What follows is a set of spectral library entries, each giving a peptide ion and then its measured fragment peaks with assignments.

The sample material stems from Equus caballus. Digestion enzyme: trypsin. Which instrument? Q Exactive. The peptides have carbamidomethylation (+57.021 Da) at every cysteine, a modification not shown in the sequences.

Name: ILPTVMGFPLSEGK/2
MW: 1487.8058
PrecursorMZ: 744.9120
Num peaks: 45
104.053 5 immonium M
110.072 39
120.081 42 immonium F
129.103 35 y1-H2O
130.086 9 y1-NH3
136.076 10
141.102 15
147.113 18 y1
169.097 24
171.113 50 int PT-CO
173.129 14 int TV-CO
175.119 7
181.097 83 int PT-H2O
183.149 13 int LP-CO
186.124 10 y2-H2O
199.108 65 int PT
199.181 43 a2
201.123 15 int TV
204.135 24 y2
211.144 16 int LP
225.098 27
227.175 13 b2
270.182 7
280.166 60 int PTV-H2O
298.177 52 int PTV
300.119 10
315.167 9 y3-H2O
333.177 11 y3
336.138 7 int MGF
385.129 10
402.199 4 y4-H2O
420.209 35 y4
427.219 11 int PLSE
451.699 9
533.293 8 y5
605.312 9
612.336 9 y6-H2O
630.346 100 y6
777.414 14 y7
834.436 43 y8
965.476 38 y9
977.519 10
1064.539 23 y10
1165.594 11 y11
1262.646 10 y12
Match probability: 99%